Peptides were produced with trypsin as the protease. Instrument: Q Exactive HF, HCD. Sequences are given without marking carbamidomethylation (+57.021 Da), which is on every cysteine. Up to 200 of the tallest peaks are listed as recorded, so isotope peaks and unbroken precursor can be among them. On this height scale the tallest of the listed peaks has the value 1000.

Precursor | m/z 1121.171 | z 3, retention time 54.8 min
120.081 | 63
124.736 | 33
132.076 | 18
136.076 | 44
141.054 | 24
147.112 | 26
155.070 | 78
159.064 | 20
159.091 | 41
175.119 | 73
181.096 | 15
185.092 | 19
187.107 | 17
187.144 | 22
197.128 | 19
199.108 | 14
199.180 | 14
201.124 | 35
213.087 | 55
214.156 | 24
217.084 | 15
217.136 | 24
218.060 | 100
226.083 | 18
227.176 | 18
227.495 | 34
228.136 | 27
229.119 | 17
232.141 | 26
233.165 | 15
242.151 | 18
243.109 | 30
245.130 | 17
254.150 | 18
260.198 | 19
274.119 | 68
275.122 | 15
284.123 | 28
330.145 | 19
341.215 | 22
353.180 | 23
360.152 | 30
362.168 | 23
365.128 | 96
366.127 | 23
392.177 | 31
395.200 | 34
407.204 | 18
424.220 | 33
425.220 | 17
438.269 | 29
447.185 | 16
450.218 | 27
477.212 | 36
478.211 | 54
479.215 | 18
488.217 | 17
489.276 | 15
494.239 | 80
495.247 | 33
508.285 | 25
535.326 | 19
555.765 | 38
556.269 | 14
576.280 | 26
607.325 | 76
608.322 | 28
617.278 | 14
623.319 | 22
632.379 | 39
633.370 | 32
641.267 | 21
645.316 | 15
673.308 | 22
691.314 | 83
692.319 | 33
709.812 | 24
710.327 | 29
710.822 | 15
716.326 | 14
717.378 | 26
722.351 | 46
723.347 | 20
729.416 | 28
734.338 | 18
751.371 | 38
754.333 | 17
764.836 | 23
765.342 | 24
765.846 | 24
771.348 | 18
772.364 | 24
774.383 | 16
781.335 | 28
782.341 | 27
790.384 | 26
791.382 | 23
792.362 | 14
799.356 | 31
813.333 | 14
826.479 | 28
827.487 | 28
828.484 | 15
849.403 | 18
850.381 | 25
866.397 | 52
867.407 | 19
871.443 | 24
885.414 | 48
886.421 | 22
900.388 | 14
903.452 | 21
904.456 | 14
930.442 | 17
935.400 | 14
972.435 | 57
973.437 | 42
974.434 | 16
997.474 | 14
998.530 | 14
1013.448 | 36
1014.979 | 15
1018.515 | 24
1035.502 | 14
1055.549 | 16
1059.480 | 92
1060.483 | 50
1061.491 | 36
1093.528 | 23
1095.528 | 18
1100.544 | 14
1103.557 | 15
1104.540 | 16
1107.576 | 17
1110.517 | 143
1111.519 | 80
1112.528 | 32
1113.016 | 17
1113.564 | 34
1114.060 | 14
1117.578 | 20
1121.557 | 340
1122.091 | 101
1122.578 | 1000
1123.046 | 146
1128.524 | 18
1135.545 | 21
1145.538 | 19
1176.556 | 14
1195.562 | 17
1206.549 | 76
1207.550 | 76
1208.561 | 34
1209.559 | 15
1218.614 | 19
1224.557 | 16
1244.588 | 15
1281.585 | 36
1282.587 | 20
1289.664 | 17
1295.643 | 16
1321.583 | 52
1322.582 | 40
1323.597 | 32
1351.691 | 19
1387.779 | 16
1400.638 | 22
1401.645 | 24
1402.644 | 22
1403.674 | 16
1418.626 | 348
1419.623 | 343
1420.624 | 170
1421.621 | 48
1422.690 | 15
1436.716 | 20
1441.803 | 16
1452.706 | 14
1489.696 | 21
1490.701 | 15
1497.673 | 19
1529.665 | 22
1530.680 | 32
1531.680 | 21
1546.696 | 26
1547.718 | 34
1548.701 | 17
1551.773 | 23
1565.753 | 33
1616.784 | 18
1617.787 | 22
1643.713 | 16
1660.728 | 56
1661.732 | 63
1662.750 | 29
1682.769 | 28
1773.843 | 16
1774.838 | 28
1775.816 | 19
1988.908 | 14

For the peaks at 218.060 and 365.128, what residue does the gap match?
The interval measures 147.068 and matches phenylalanine (F), residue mass 147.068.

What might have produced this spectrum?
GCFLYGTPTMFVDVLNQPDFSSYDISTMR (0.99)

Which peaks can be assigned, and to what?
- 120.081: immonium F
- 136.076: immonium Y
- 175.119: y1
- 218.060: b2
- 365.128: b3
- 366.127: internal SYD
- 407.204: y3
- 424.220: internal FLY
- 425.220: internal FLY 13C
- 447.185: internal PDFS
- 450.218: a4
- 477.212: y4-NH3
- 478.211: b4
- 479.215: internal SYDI
- 488.217: internal QPDF
- 494.239: y4
- 607.325: y5
- 691.314: internal PTMFVD
- 692.319: internal PTMFVD 13C
- 709.812: y12^2
- 722.351: y6
- 723.347: y6 13C
- 764.836: y13-H2O^2
- 765.342: y13-NH3^2
- 765.846: y13-NH3^2 13C
- 781.335: b7-H2O
- 782.341: b7-H2O 13C
- 885.414: y7
- 886.421: y7 13C
- 972.435: y8
- 973.437: y8 13C
- 974.434: y8 13C2
- 1059.480: y9
- 1060.483: y9 13C
- 1061.491: y9 13C2
- 1206.549: y10
- 1207.550: y10 13C
- 1208.561: y10 13C2
- 1209.559: y10 13C3
- 1224.557: y21-H2O^2
- 1321.583: y11
- 1322.582: y11 13C
- 1418.626: y12
- 1419.623: y12 13C
- 1420.624: y12 13C2
- 1421.621: y12 13C3
- 1529.665: y13-NH3
- 1530.680: y13-NH3 13C
- 1531.680: y13-NH3 13C2
- 1546.696: y13
- 1643.713: y14-NH3
- 1660.728: y14
- 1661.732: y14 13C

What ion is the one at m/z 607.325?
The annotation at m/z 607.325 is y5, which stands for the last 5 residues (ISTMR), charge 1+.